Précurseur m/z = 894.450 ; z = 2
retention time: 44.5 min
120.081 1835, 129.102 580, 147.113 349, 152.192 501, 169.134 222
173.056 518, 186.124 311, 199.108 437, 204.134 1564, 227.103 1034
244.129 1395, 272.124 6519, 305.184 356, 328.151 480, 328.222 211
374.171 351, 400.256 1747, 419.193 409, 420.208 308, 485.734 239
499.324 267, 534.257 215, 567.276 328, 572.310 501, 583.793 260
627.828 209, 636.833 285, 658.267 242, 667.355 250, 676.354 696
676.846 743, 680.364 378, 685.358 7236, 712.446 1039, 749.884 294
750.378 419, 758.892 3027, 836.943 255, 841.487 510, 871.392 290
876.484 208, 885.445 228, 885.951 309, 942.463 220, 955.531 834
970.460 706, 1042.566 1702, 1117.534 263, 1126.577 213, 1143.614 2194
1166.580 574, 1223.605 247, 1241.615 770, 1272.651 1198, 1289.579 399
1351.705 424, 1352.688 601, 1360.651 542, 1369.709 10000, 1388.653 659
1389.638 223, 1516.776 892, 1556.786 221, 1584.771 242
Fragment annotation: 120.081 is immonium F; 129.102 is y1-H2O; 147.113 is y1; 173.056 is b2; 186.124 is y2-H2O; 199.108 is internal PE-CO; 204.134 is y2; 227.103 is internal PE; 244.129 is a3; 272.124 is b3; 328.151 is internal PET; 374.171 is internal FPE; 400.256 is y4; 419.193 is b4; 499.324 is y5; 572.310 is y11^2; 627.828 is y12-H2O^2; 636.833 is y12^2; 658.267 is internal PETSNE; 676.354 is y13-H2O^2; 676.846 is y13-NH3^2; 685.358 is y13^2; 712.446 is y7; 749.884 is y14-H2O^2; 750.378 is y14-NH3^2; 758.892 is y14^2; 836.943 is y16^2; 841.487 is y8; 885.445 is precursor-H2O^2; 885.951 is precursor-H2O^2 13C; 955.531 is y9; 1042.566 is y10; 1126.577 is y11-NH3; 1143.614 is y11; 1272.651 is y12; 1289.579 is b12; 1351.705 is y13-H2O; 1352.688 is y13-NH3; 1360.651 is a13; 1369.709 is y13; 1388.653 is b13; 1516.776 is y14; 1584.771 is b15
Best match: DGVFPETSNEGRVPVGK
Assignment confidence: 0.99
Calculated monoisotopic mass: 1786.8850 Da; Matched intensity: 88%; Bonds covered: 14 of 16; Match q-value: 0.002; From protein: Photosystem I reaction center subunit II (psaD, A0A6B7ILQ9); Position in protein: 99-115; Precursor neutral mass: 1786.885 Da; Stretches of unproven order: G11-R12, P14-V15

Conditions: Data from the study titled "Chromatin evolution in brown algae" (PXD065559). Conditions of this sample: organism: Undaria pinnatifida; medium: Provasoli enriched seawater; extract: acid-extracted histones, in-gel trypsin digest; method: Orbitrap Astral, data-dependent acquisition. Protein cleavage by trypsin. Fragmentation by HCD.